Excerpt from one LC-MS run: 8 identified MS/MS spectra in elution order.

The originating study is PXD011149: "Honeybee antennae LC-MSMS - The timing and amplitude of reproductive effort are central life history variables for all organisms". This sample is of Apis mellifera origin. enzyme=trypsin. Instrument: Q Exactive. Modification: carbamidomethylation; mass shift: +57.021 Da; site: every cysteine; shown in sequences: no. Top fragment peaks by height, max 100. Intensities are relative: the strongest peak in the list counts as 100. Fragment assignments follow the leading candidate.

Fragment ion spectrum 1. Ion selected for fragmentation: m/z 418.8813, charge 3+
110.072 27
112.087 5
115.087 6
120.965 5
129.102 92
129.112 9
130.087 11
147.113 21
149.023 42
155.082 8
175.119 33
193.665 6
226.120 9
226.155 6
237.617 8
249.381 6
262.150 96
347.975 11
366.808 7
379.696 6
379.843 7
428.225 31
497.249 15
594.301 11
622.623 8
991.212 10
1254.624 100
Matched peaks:
mz,ion
1254.624,prec
262.150,y2
175.119,y1
428.225,y7++
497.249,b4
594.301,int PQRPD
129.112,R immonium
237.617,y4++
379.696,y6++
112.087,R-NH3 immonium
Candidate sequences: {"NERPQRPDSR": "99%"}
Elemental formula: C49H83N21O18
Theoretical neutral mass: 1253.6225 Da
Bond coverage: 5 of 9
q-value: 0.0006
Protein's organism: Apis mellifera
Order taken from the database: N1-R3, Q5-R6, P7-D8

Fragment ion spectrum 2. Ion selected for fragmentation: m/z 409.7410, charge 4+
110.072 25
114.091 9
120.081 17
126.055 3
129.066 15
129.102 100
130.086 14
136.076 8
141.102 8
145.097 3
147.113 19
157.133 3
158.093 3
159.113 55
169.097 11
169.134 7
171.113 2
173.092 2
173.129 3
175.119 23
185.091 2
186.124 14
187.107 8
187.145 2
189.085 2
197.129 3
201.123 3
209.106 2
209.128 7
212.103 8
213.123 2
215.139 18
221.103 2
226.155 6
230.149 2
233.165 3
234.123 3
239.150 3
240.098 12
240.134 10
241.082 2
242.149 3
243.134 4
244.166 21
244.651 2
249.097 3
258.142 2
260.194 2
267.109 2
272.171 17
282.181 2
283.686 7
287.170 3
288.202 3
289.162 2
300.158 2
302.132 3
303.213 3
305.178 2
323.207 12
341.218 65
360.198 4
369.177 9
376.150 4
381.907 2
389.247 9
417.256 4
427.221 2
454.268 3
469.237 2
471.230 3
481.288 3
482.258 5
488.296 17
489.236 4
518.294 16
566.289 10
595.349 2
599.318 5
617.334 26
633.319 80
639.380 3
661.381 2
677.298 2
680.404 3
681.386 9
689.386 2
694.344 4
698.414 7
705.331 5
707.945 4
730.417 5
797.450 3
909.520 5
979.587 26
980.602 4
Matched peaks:
mz,ion
129.102,y1-H2O
341.218,y3
979.587,y9
244.166,y2
147.113,y1
215.139,a2
130.086,y1-NH3
323.207,y3-H2O
681.386,y6-NH3
698.414,y6
226.155,y2-H2O
243.134,b2
639.380,int PAIQTK
287.170,int TGK
680.404,y6-H2O
282.181,int PAI
171.113,y3++
Candidate sequences: {"IEQTGKPAIQTKPPK": "90%"}
Elemental formula: C73H126N20O22
Theoretical neutral mass: 1634.9356 Da
Bond coverage: 6 of 14
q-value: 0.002
Protein's organism: Apis mellifera
Order taken from the database: I1-E2, Q3-K6, P7-I9, Q10-K12

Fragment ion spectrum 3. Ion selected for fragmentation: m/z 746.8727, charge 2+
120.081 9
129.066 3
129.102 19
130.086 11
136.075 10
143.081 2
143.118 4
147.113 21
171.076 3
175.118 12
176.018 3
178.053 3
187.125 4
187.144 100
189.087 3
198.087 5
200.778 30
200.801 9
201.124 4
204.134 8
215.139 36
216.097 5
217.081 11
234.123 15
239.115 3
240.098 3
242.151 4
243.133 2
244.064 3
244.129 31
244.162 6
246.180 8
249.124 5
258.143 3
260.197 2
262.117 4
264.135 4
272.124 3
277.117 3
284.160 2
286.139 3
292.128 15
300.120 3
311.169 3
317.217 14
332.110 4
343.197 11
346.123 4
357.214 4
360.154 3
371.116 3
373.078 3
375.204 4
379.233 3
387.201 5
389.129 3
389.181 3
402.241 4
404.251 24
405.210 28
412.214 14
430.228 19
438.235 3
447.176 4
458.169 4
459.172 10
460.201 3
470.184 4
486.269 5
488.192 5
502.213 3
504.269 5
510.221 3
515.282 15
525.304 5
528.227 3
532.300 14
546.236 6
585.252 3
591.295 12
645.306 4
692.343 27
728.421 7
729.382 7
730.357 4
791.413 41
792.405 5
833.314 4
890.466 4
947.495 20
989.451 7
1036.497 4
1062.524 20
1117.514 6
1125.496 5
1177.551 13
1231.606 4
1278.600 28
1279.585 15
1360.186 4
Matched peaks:
mz,ion
187.144,a2
791.413,y7
215.139,b2
1278.600,y12
692.343,y6
147.113,y1
947.495,y9
1062.524,y10
129.102,y1-H2O
1177.551,y11
591.295,y5
130.086,y1-NH3
246.180,y2
546.236,b5
504.269,y4
387.201,y7-H2O++
357.214,y3-H2O
890.466,y8
332.110,int TDD
346.123,int SEE
528.227,b5-H2O
389.129,int TDDG
585.252,b6-H2O
272.124,int DGV
Candidate sequences: {"TLTDDGVVTSEEVK": "99%"}
Elemental formula: C62H105N15O27
Theoretical neutral mass: 1491.7304 Da
Bond coverage: 11 of 13
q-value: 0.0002
Protein's organism: Apis mellifera
Order taken from the database: T1-L2

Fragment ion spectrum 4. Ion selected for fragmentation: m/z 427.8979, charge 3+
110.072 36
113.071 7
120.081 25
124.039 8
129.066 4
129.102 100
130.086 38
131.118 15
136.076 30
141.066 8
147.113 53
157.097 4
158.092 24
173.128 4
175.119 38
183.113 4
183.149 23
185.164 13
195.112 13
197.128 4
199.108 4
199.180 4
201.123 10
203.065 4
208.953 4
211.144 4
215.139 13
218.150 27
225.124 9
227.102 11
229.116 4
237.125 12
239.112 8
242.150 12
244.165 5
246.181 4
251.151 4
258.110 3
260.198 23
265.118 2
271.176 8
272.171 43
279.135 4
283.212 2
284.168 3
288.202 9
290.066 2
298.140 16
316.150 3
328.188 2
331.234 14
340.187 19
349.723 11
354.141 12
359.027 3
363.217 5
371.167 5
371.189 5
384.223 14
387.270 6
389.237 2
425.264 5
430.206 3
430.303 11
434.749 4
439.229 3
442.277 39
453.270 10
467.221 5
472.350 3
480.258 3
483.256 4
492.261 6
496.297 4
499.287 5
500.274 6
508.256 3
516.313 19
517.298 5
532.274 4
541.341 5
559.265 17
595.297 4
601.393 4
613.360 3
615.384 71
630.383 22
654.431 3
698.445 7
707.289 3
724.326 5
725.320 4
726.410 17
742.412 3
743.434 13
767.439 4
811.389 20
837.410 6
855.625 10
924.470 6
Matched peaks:
mz,ion
129.102,y1-H2O
147.113,y1
130.086,y1-NH3
110.072,H immonium
158.092,a2
260.198,y2
630.383,y5
384.223,y6++
354.141,int DTH
271.176,a3
500.274,y4-NH3
492.261,y8++
517.298,y4
499.287,y4-H2O
767.439,y6
483.256,y8-H2O++
434.749,y7++
480.258,int THIQ
613.360,y5-NH3
389.237,y3
Candidate sequences: {"NALDTHIQEIK": "99%"}
Elemental formula: C55H92N16O19
Theoretical neutral mass: 1280.6725 Da
Bond coverage: 8 of 10
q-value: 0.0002
Order taken from the database: N1-L3

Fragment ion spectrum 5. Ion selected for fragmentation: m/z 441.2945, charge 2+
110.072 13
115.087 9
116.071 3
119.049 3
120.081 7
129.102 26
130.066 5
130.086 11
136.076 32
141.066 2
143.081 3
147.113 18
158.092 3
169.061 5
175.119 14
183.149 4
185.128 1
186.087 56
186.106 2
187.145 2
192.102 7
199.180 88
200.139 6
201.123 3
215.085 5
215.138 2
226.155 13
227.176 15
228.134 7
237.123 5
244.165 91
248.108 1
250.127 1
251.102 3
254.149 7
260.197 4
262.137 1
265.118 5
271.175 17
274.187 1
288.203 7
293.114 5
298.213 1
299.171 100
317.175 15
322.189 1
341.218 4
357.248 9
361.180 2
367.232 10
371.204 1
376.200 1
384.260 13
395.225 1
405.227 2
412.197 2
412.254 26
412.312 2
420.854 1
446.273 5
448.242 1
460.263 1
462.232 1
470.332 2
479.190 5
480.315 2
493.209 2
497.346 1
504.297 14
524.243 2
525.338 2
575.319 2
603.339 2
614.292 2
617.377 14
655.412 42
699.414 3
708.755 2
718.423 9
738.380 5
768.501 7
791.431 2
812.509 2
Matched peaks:
mz,ion
299.171,int IAN
244.165,y2
199.180,a2
655.412,y6
129.102,y1-H2O
412.254,b4
147.113,y1
227.176,b2
226.155,y2-H2O
384.260,a4
130.086,y1-NH3
357.248,y3
768.501,y7
341.218,int NII
525.338,b5
470.332,y4
298.213,b3
497.346,a5
395.225,b4-NH3
Candidate sequences: {"LIANIIPK": "99%"}
Elemental formula: C42H76N10O10
Theoretical neutral mass: 880.5746 Da
Bond coverage: 7 of 7
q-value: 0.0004
Protein's organism: Apis mellifera
Order taken from the database: none

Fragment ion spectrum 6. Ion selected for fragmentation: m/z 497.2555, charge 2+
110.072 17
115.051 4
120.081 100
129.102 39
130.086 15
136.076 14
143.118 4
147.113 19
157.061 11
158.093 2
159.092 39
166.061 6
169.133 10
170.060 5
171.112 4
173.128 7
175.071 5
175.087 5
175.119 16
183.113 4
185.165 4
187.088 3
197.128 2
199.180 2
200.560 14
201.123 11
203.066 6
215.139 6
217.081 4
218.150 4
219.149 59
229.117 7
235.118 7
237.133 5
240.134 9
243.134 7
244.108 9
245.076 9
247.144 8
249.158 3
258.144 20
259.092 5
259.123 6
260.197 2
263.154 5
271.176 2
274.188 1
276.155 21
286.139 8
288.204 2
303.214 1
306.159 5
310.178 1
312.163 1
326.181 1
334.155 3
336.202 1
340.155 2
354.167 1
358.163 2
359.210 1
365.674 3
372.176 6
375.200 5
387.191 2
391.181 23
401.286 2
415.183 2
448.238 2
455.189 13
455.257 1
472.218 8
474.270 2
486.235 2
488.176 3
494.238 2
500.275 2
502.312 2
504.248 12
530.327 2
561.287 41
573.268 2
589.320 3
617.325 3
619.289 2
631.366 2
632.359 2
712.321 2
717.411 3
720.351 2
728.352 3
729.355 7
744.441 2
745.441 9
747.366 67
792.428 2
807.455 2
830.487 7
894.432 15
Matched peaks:
mz,ion
120.081,F immonium
747.366,y6
219.149,a2
561.287,y5
129.102,y1-H2O
159.092,W immonium
391.181,y3
276.155,y2
258.144,y2-H2O
147.113,y1
130.086,y1-NH3
894.432,y7
201.123,int LD-CO
244.108,int WG
245.076,int DE
472.218,int WGLD
286.139,int GLD
247.144,b2
229.117,int LD
729.355,y6-H2O
306.159,int FW-CO
143.118,int GL-CO
217.081,int DE-CO
171.112,int GL
365.674,y6-NH3++
334.155,int FW
358.163,int LDE
415.183,int GLDE
Candidate sequences: {"VFWGLDEK": "99%"}
Elemental formula: C48H68N10O13
Theoretical neutral mass: 992.4967 Da
Bond coverage: 6 of 7
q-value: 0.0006
Protein's organism: Apis mellifera
Order taken from the database: G4-L5

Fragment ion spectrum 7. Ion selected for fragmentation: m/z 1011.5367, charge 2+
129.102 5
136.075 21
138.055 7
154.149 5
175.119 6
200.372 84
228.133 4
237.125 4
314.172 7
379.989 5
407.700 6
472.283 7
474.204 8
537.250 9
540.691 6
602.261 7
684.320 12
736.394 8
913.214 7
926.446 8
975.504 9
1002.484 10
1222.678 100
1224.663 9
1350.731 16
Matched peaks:
mz,ion
1222.678,y10
136.075,Y immonium
1350.731,y11
736.394,y6
314.172,b3
472.283,y4
175.119,y1
228.133,int QV
Candidate sequences: {"VVDMQVQPYLLYTPSLR": "90%"}
Elemental formula: C93H148N22O26S
Theoretical neutral mass: 2021.0656 Da
Bond coverage: 6 of 16
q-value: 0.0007
Protein's organism: Apis mellifera
Order taken from the database: V1-D3, M4-V6, P8-L11, Y12-T13, P14-L16

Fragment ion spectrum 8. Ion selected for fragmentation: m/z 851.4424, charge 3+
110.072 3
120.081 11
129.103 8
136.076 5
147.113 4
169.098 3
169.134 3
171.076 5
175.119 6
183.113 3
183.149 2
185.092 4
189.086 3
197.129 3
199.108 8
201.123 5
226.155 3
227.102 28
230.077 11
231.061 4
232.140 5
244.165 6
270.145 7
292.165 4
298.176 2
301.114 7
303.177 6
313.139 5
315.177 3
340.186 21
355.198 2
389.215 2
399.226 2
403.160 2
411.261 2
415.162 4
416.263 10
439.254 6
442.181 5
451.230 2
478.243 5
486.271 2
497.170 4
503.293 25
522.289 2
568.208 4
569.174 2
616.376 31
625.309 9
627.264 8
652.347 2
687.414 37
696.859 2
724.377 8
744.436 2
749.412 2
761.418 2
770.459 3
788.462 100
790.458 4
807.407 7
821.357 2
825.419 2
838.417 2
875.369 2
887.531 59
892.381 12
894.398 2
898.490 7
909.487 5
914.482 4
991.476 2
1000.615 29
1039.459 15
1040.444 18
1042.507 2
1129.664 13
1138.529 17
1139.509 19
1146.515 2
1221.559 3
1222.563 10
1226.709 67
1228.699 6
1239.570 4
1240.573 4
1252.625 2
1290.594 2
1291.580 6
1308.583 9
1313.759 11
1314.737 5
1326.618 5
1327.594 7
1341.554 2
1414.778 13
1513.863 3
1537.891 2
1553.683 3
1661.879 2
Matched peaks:
mz,ion
788.462,y8
1226.709,y12
887.531,y9
687.414,y7
616.376,y6
1000.615,y10
227.102,int PE
503.293,y5
340.186,int PEL
1138.529,b11
1039.459,b10
1414.778,y14
1129.664,y11
230.077,b2
120.081,F immonium
416.263,y4
625.309,int PATHAF
199.108,int PE-CO
270.145,int PAT
301.114,b3
175.119,y1
439.254,int PELV
303.177,y3
1326.618,b13
478.243,int PATHA
201.123,int VT
232.140,y2
171.076,int TS-H2O
415.162,b4
1240.573,b12 M+1
185.092,int SP
1239.570,b12
110.072,H immonium
770.459,y8-H2O
183.113,int VT-H2O
169.098,int PA
1221.559,b12-H2O
189.086,int TS
1513.863,y15
821.357,b8
486.271,y5-NH3
875.369,b9-NH3
Candidate sequences: {"NDANPATHAFVTSPELVTALSLAGR": "99%"}
Elemental formula: C111H178N32O37
Theoretical neutral mass: 2551.3031 Da
Bond coverage: 19 of 24
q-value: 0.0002
Protein's organism: Apis mellifera
Order taken from the database: N1-D2, P5-H8, A9-F10